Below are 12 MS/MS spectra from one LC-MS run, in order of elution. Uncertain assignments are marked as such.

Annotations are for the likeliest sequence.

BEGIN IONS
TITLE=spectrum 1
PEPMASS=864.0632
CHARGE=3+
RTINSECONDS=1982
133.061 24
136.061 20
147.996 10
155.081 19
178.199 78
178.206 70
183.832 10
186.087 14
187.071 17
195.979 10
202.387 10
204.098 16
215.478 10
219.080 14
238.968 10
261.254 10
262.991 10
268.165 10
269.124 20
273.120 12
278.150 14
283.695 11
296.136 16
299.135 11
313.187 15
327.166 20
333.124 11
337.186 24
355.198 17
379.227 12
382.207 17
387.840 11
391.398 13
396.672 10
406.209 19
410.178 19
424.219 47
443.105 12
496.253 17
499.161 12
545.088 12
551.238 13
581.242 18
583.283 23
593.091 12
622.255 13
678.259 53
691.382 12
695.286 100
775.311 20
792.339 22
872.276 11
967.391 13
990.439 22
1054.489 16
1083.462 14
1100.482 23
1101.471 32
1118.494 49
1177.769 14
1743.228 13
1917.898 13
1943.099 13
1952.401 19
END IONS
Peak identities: y1 +N = 133.061; y2 +A = 204.098; b3 +GTH = 296.136; b4 +N = 410.178; b6 +GN = 581.242; b7 +N = 695.286; b8 +P = 792.339; b8++ = 396.672; b10 +PT = 990.439; b11 +Q = 1118.494; y2-H2O = 186.087; y2-NH3 = 187.071; b7-NH3 = 678.259; b8-NH3 = 775.311; b11-H2O = 1100.482; b11-NH3 = 1101.471; b11-NH3++ = 551.238; PNG internal = 269.124; SGQ internal = 273.120; QP[Oxidation]G internal = 299.135; PTQ internal = 327.166; GLSP internal = 355.198; PNGL internal = 382.207; PPTQ internal = 424.219; PNGLN internal = 496.253; PNGLNS internal = 583.283
Candidates, best first:
- GTHNGNNPPTQP[Oxidation]GLSPNGLNSGQMAN [probable]

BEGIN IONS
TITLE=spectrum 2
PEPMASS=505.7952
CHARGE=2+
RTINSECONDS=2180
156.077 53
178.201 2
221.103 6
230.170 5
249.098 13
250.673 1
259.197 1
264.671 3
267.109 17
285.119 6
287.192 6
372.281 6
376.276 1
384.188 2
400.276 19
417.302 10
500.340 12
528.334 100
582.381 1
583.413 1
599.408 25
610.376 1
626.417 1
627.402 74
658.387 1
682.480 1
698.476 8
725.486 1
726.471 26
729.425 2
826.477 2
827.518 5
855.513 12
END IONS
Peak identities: y1 +H = 156.077; y2 +E = 285.119; y3 +V = 384.188; b1 +[TMT6plex]-G = 287.192; b2 +L = 400.276; b3 +Q = 528.334; b4 +V = 627.402; b5 +V = 726.471; b6 +E = 855.513; y2-H2O = 267.109; b4-NH3 = 610.376; a1 = 259.197; a2 = 372.281; a3 = 500.340; a4 = 599.408; a5 = 698.476; a6 = 827.518; intact tag = 230.170
Candidates, best first:
- [TMT6plex]-GLQVVEH [confident]

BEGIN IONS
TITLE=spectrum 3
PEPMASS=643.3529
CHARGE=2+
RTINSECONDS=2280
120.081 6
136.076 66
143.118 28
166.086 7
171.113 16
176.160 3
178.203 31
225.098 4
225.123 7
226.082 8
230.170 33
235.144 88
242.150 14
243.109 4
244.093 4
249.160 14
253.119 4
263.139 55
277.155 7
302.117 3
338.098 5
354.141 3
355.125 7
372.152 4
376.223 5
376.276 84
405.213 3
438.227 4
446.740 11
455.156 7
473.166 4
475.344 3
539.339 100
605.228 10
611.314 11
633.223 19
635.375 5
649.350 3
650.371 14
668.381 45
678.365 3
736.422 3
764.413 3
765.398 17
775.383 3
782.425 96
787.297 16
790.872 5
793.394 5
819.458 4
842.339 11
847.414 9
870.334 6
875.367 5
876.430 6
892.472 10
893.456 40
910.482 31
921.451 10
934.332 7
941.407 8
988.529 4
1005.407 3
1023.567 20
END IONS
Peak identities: y1 +K[TMT6plex] = 376.276; y2 +Y = 539.339; y3 +E = 668.381; y4 +N = 782.425; y5 +Q = 910.482; y6 +L = 1023.567; b2 +VY = 263.139; b3 +L = 376.223; y3-H2O = 650.371; y4-H2O = 764.413; y4-NH3 = 765.398; y5-H2O = 892.472; y5-NH3 = 893.456; y5-H2O++ = 446.740; a2 = 235.144; NE-H2O internal = 226.082; LQ internal = 242.150; QN internal = 243.109; NE internal = 244.093; YL-CO internal = 249.160; YL internal = 277.155; QNE-H2O internal = 354.141; QNE internal = 372.152; YLQ internal = 405.213; immonium Y = 136.076; intact tag = 230.170
Candidates, best first:
- VYLQNEYK[TMT6plex] [confident]

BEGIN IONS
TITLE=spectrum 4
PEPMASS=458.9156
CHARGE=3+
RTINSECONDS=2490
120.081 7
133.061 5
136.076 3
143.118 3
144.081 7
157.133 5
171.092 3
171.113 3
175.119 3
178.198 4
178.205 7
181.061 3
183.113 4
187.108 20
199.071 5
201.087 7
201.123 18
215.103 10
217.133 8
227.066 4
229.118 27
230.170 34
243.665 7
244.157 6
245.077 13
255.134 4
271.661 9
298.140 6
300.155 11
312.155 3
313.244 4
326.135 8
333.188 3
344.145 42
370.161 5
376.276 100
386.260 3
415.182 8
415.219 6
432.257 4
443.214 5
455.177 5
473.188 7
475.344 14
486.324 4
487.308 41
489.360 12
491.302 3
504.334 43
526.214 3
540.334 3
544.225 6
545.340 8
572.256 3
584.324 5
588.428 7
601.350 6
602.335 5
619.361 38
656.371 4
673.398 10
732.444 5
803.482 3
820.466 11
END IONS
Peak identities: y1 +K[TMT6plex] = 376.276; y2 +Q = 504.334; y3 +D = 619.361; y4 +L = 732.444; y5 +A = 803.482; b2 +VE = 229.118; b3 +D = 344.145; b4 +V = 443.214; b5 +E = 572.256; y2-H2O = 486.324; y2-NH3 = 487.308; y2-NH3++ = 244.157; y3-H2O = 601.350; y3-NH3 = 602.335; b3-H2O = 326.135; a2 = 201.123; a4 = 415.219; DV-CO internal = 187.108; EA internal = 201.087; DV internal = 215.103; ED-H2O internal = 227.066; ED internal = 245.077; VEA internal = 300.155; DVEA internal = 415.182; EDVE internal = 473.188; intact tag = 230.170
Candidates, best first:
- VEDVEALDQK[TMT6plex] [confident]

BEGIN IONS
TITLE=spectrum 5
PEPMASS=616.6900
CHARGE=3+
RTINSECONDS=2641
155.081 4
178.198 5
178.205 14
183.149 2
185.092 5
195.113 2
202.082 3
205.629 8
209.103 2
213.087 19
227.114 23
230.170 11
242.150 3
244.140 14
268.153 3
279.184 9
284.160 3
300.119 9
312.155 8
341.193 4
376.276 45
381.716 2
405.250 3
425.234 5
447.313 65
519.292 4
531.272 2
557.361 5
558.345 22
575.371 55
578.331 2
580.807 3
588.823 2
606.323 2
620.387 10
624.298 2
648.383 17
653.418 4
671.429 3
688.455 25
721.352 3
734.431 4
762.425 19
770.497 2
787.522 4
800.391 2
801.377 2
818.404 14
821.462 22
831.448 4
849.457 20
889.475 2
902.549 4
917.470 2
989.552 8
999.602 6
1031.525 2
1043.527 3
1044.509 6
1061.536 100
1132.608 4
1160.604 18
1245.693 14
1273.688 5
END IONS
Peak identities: y1 +K[TMT6plex] = 376.276; y2 +A = 447.313; y3 +Q = 575.371; y4 +L = 688.455; y5 +V = 787.522; y6 +D = 902.549; y7 +P = 999.602; b2 +SR = 244.140; b3 +P = 341.193; b5++ +PP = 268.153; b6 +I = 648.383; b7 +N = 762.425; b7++ = 381.716; b8 +S = 849.457; b8++ = 425.234; b10 +PD = 1061.536; b10++ = 531.272; b11 +V = 1160.604; b11++ = 580.807; b12 +L = 1273.688; y3-H2O = 557.361; y3-NH3 = 558.345; y4-NH3 = 671.429; y5-NH3 = 770.497; b2-NH3 = 227.114; b8-H2O = 831.448; b10-H2O = 1043.527; b10-NH3 = 1044.509; a6 = 620.387; a7 = 734.431; a8 = 821.462; a11 = 1132.608; a12 = 1245.693; SP internal = 185.092; PP internal = 195.113; NS internal = 202.082; PD internal = 213.087; LQ internal = 242.150; SPD internal = 300.119; PDV internal = 312.155; PPPI internal = 405.250; PPPIN internal = 519.292; PPPINS internal = 606.323; PINSPD internal = 624.298; intact tag = 230.170
Candidates, best first:
- SRPPPINSPDVLQAK[TMT6plex] [confident]

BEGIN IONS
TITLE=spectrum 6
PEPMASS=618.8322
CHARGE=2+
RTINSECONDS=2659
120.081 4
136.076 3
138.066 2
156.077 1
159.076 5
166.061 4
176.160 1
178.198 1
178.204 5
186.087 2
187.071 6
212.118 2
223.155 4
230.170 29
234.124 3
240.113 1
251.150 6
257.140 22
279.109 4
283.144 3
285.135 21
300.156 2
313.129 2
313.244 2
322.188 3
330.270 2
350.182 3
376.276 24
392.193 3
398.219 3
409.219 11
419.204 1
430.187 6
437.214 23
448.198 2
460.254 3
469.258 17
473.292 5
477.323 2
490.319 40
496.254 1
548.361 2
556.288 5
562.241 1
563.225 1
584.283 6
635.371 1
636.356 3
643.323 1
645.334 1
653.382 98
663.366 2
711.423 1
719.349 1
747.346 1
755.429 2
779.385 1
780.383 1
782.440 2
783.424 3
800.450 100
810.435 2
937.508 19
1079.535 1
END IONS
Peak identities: y1 +K[TMT6plex] = 376.276; y2 +N = 490.319; y3 +Y = 653.382; y4 +F = 800.450; y5 +H = 937.508; y5++ = 469.258; b2 +DA = 187.071; b3 +I = 300.156; b4 +H = 437.214; b5 +F = 584.283; b6 +Y = 747.346; y2-NH3 = 473.292; y3-H2O = 635.371; y3-NH3 = 636.356; y4-H2O = 782.440; y4-NH3 = 783.424; b4-H2O = 419.204; a2 = 159.076; a4 = 409.219; a5 = 556.288; a6 = 719.349; IH-CO internal = 223.155; IH internal = 251.150; HF-CO internal = 257.140; HF internal = 285.135; AIH internal = 322.188; IHF internal = 398.219; HFY internal = 448.198; HFYN internal = 562.241; immonium F = 120.081; immonium Y = 136.076; intact tag = 230.170
Candidates, best first:
- DAIHFYNK[TMT6plex] [confident]

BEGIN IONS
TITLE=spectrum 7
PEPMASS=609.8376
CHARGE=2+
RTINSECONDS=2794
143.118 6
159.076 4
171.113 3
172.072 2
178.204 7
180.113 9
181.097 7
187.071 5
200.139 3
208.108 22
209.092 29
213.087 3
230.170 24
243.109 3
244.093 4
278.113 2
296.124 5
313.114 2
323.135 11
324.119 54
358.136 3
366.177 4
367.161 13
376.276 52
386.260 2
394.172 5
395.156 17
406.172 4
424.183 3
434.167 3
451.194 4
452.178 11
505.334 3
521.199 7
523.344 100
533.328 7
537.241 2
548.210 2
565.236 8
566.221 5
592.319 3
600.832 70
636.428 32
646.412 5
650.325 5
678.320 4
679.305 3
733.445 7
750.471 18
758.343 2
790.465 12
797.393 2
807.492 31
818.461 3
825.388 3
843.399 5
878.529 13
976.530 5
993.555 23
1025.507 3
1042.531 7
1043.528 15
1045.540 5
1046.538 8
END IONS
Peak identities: y1 +K[TMT6plex] = 376.276; y2 +F = 523.344; y3 +I = 636.428; y4 +N = 750.471; y5 +G = 807.492; y6 +A = 878.529; y7 +D = 993.555; b8 = 843.399; y2-H2O = 505.334; y4-NH3 = 733.445; y5-NH3 = 790.465; y7-NH3 = 976.530; b2-H2O = 208.108; b2-NH3 = 209.092; b3-H2O = 323.135; b3-NH3 = 324.119; b4-H2O = 394.172; b4-NH3 = 395.156; b5-H2O = 451.194; b5-NH3 = 452.178; b6-H2O = 565.236; b6-NH3 = 566.221; b7-H2O = 678.320; b7-NH3 = 679.305; b8-H2O = 825.388; precursor-H2O++ = 600.832; DA-CO internal = 159.076; GN internal = 172.072; DA internal = 187.071; PD internal = 213.087; AGN internal = 243.109; DAG internal = 244.093; DAGN internal = 358.136; intact tag = 230.170
Candidates, best first:
- QPDAGNIFK[TMT6plex] [confident]

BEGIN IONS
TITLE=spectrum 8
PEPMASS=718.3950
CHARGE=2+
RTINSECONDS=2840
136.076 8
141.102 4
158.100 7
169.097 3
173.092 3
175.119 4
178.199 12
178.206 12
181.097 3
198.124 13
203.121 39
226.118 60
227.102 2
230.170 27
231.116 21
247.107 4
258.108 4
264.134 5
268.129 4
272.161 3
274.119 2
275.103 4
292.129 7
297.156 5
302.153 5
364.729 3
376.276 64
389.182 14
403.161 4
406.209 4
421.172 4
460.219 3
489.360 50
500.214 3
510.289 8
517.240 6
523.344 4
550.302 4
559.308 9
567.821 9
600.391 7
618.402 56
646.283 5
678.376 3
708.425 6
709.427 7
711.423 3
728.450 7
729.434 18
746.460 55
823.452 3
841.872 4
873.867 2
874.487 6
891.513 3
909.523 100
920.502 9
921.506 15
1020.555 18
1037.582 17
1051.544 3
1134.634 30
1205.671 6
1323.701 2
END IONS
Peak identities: y1 +K[TMT6plex] = 376.276; y2 +L = 489.360; y3 +E = 618.402; y4 +Q = 746.460; y5 +Y = 909.523; y6 +Q = 1037.582; y7 +P = 1134.634; y7++ = 567.821; y8 +A = 1205.671; b2 +MV = 231.116; b3 +A = 302.153; y3-H2O = 600.391; y4-H2O = 728.450; y4-NH3 = 729.434; y5-H2O = 891.513; y6-NH3 = 1020.555; y6-H2O++ = 510.289; y7-NH3++ = 559.308; a2 = 203.121; AP-CO internal = 141.102; AP internal = 169.097; PQ-CO internal = 198.124; PQ internal = 226.118; QE internal = 258.108; QY-CO internal = 264.134; QY internal = 292.129; APQ internal = 297.156; PQY internal = 389.182; YQE-H2O internal = 403.161; YQE internal = 421.172; APQY internal = 460.219; PQYQ internal = 517.240; PQYQE internal = 646.283; immonium Y = 136.076; intact tag = 230.170
Candidates, best first:
- MVAPQYQELK[TMT6plex] [confident]

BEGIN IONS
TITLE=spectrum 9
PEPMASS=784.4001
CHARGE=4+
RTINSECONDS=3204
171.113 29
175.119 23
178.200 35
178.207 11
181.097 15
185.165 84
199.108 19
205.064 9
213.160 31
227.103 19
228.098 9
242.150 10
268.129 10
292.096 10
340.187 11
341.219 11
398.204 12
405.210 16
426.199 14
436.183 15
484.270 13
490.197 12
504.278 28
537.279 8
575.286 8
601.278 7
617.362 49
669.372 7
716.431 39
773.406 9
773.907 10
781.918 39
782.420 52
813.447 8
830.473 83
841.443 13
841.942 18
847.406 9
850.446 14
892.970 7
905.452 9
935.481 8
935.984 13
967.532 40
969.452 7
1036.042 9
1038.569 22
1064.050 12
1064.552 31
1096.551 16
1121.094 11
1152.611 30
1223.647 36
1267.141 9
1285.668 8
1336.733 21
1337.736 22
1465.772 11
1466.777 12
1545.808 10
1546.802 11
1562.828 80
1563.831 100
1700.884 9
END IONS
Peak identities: y1 +R = 175.119; y3 +TE = 405.210; y4 +V = 504.278; y5 +I = 617.362; y6 +V = 716.431; y7 +N = 830.473; y8 +H = 967.532; y8++ = 484.270; y9 +A = 1038.569; y10 +N = 1152.611; y11 +A = 1223.647; y12 +L = 1336.733; y13 +E = 1465.772; y14 +P = 1562.828; y14++ = 781.918; y15++ +H = 850.446; y7-NH3 = 813.447; y14-NH3 = 1545.808; y14-NH3++ = 773.406; y15-H2O++ = 841.443; y15-NH3++ = 841.942; IG internal = 171.113; PT-H2O internal = 181.097; VI-CO internal = 185.165; PT internal = 199.108; GM[Oxidation] internal = 205.064; VI internal = 213.160; PE internal = 227.103; SGM[Oxidation] internal = 292.096; PEL internal = 340.187; PTSGM[Oxidation] internal = 490.197; y14-NH3++ iso1 = 773.907; y14++ iso1 = 782.420; y12 iso1 = 1337.736; y13 iso1 = 1466.777; y14-NH3 iso1 = 1546.802; y14 iso1 = 1563.831
Candidates, best first:
- [TMT6plex]-QPTSGM[Oxidation]IGSLSMHPELANAHNVIVTER [probable]
- [TMT6plex]-QPTSGMIGSLSM[Oxidation]HPELANAHNVIVTER [unlikely]

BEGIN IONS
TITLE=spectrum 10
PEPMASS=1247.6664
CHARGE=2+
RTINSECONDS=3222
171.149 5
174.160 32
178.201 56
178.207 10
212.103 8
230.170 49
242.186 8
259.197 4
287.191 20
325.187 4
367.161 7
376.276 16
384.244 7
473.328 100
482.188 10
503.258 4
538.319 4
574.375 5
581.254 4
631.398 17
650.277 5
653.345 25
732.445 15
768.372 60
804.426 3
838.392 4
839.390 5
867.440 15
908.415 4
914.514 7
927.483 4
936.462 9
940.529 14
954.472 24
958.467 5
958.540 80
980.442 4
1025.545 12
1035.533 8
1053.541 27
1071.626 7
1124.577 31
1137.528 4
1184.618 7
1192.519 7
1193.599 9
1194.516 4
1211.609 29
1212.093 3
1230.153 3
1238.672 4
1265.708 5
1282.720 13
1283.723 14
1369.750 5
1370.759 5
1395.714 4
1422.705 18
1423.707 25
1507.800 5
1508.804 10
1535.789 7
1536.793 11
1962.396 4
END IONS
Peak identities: y1 +K[TMT6plex] = 376.276; y2 +P = 473.328; y3 +T = 574.375; y4 +G = 631.398; y5 +T = 732.445; y7 +PE = 958.540; y8 +I = 1071.626; y10 +PN = 1282.720; y11 +S = 1369.750; b1 +[TMT6plex]-G = 287.191; b2 +P = 384.244; b4 +PG = 538.319; b5 +D = 653.345; b6 +D = 768.372; b7 +V = 867.440; b8 +S = 954.472; b9 +V = 1053.541; b10 +A = 1124.577; b11 +S = 1211.609; b13 +PN = 1422.705; b14 +I = 1535.789; y7-H2O = 940.529; b8-H2O = 936.462; b9-H2O = 1035.533; b11-H2O = 1193.599; a1 = 259.197; a9 = 1025.545; a14 = 1507.800; PN internal = 212.103; PNI internal = 325.187; PPGD internal = 367.161; PPGDD internal = 482.188; PPGDDV internal = 581.254; intact tag = 230.170; y10 iso1 = 1283.723; y11 iso1 = 1370.759; b13 iso1 = 1423.707; a14 iso1 = 1508.804; b14 iso1 = 1536.793
Candidates, best first:
- [TMT6plex]-GPPGDDVSVASPNIPETGTPK[TMT6plex] isolated at M+1 [confident]

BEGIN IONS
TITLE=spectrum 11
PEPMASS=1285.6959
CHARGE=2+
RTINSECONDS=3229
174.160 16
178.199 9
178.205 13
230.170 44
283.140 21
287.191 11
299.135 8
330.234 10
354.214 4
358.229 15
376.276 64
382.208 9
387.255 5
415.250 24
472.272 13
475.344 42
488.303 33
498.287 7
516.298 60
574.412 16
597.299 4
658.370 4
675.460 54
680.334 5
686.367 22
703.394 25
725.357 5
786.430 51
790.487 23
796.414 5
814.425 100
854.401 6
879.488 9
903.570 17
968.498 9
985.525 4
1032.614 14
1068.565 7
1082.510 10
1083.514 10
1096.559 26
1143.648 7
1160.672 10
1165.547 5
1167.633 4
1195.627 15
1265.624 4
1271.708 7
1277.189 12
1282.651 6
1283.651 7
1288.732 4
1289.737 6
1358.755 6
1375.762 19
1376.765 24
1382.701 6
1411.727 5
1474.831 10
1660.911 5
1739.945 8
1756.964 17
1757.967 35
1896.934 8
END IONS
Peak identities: y1 +K[TMT6plex] = 376.276; y2 +V = 475.344; y3 +V = 574.412; y4 +T = 675.460; y5 +D = 790.487; y6 +L = 903.570; y7 +E = 1032.614; y8 +Q = 1160.672; y9 +Q = 1288.732; y10 +S = 1375.762; y11 +V = 1474.831; y14 +PGQ = 1756.964; b1 +[TMT6plex]-G = 287.191; b2 +A = 358.229; b3 +G = 415.250; b4 +T = 516.298; b6 +P[Oxidation]G = 686.367; b7 +Q = 814.425; b9 +PG = 968.498; b10 +Q = 1096.559; b11 +V = 1195.627; b12 +S = 1282.651; y8-NH3 = 1143.648; y9-NH3 = 1271.708; y14-NH3 = 1739.945; b4-H2O = 498.287; b7-H2O = 796.414; b12-NH3 = 1265.624; a2 = 330.234; a3 = 387.255; a4 = 488.303; a6 = 658.370; a7 = 786.430; a10 = 1068.565; a11 = 1167.633; precursor-NH3++ = 1277.189; GQP internal = 283.140; P[Oxidation]GQ internal = 299.135; PGQV internal = 382.208; PGQVSQ internal = 597.299; intact tag = 230.170; b12 iso1 = 1283.651; y9 iso1 = 1289.737; y10 iso1 = 1376.765; y14 iso1 = 1757.967
Candidates, best first:
- [TMT6plex]-GAGTP[Oxidation]GQPGQVSQQELDTVVK[TMT6plex] [likely]

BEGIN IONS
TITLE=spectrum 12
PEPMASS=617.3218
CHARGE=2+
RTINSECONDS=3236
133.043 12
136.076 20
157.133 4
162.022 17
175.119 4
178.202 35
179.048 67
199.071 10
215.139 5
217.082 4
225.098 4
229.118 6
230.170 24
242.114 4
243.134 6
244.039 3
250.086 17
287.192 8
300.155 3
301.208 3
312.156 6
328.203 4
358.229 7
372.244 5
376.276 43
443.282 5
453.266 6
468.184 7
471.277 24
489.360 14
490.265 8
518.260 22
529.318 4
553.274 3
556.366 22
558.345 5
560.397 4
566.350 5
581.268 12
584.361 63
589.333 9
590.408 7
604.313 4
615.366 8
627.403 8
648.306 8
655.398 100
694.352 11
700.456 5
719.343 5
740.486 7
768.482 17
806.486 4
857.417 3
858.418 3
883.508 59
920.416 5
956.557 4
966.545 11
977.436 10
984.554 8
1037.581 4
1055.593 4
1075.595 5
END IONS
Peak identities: y1 +C[Carbamidomethyl] = 179.048; y2 +A = 250.086; b1 +[TMT6plex]-G = 287.192; b3 +PS = 471.277; b4 +I = 584.361; b5 +A = 655.398; b6 +L = 768.482; b7 +D = 883.508; b8 +T = 984.554; b9 +A = 1055.593; b3-H2O = 453.266; b4-H2O = 566.350; b8-H2O = 966.545; b9-H2O = 1037.581; a3 = 443.282; a4 = 556.366; a5 = 627.403; a6 = 740.486; a8 = 956.557; DT-H2O internal = 199.071; DT internal = 217.082; LD internal = 229.118; ALD internal = 300.155; immonium C(cam) = 133.043; intact tag = 230.170
Candidates, best first:
- [TMT6plex]-GPSIALDTAC[Carbamidomethyl] [confident]

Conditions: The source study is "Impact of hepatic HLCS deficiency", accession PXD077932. Sampled organism(s): Mus musculus. Recorded for this sample: run type: fraction series; material: liver; genotype: Hlcs floxed; time: 24 h fasted; tmt mix: eGFP-injected control and iCre-injected Hlcs liver knockout; fraction: 17. Enzyme: trypsin. Acquired on Orbitrap Fusion Lumos with HCD.